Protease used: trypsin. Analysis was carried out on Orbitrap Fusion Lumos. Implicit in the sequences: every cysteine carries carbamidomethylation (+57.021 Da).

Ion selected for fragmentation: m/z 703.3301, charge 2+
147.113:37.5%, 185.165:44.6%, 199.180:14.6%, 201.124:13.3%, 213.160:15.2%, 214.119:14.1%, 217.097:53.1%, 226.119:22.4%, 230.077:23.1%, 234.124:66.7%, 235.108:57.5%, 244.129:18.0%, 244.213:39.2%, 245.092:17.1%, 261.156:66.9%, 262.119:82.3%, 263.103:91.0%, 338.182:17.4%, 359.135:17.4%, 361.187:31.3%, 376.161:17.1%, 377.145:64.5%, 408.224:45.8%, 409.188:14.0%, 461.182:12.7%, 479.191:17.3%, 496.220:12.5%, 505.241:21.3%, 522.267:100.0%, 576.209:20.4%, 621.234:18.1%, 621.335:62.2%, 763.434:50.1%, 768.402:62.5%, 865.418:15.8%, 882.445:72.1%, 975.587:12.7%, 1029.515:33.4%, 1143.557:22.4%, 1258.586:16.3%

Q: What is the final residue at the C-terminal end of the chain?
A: K (lysine).

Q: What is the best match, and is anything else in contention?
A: FDNFNFVNFNK (0.99)

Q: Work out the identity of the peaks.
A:
m/z 147.11: y1
m/z 261.16: y2
m/z 408.22: y3
m/z 522.27: y4
m/z 621.34: y5
m/z 768.40: y6
m/z 882.45: y7
m/z 1029.52: y8
m/z 1143.56: y9
m/z 1258.59: y10
m/z 263.10: b2
m/z 377.15: b3
m/z 244.13: y2-NH3
m/z 505.24: y4-NH3
m/z 865.42: y7-NH3
m/z 245.09: b2-H2O
m/z 359.14: b3-H2O
m/z 621.23: b5-NH3
m/z 235.11: a2
m/z 214.12: internal VN
m/z 230.08: internal DN
m/z 234.12: internal NF-CO
m/z 262.12: internal NF
m/z 361.19: internal NFV
m/z 376.16: internal NFN
m/z 409.19: internal FNF